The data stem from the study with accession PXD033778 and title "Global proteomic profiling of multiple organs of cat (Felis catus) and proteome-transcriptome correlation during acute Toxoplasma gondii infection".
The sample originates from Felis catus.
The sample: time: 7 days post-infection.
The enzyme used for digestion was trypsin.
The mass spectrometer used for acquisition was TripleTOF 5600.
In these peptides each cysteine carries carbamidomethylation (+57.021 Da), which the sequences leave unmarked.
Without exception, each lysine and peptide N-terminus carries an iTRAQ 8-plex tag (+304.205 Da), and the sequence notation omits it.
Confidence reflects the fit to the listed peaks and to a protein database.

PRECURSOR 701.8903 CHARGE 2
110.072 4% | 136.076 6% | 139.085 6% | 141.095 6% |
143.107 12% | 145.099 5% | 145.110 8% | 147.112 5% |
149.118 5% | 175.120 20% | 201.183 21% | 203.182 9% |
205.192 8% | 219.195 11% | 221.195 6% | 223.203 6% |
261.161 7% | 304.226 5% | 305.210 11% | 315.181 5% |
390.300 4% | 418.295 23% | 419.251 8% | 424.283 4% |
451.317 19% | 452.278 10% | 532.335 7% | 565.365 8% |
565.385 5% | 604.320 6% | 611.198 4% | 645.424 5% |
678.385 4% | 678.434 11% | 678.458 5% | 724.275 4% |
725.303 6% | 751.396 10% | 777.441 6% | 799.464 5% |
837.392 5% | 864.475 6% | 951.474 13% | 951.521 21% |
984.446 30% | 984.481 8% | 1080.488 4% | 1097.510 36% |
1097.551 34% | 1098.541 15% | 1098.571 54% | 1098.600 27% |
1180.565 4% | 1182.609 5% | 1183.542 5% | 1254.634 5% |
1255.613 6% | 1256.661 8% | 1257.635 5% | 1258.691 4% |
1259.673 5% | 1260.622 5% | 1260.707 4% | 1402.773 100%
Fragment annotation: {"y1": 175.120, "y3": 419.251, "a1": 424.283, "b1": 452.278, "y6": 604.320, "y7": 751.396, "b4": 799.464, "y8": 864.475, "y9": 951.521}
Peptide: FSLFAGGMLR
Reliability: 0.90
PTMs: only the fixed ones
Molecular formula: C58[13C]7H103N16[15N]O15S
Intensity explained: 12%
Backbone bonds with an ion: 6 of 9
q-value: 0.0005
Protein's organism: Felis catus
Precursor neutral mass: 1401.766 Da
Order taken from the database: A5-G7, M8-L9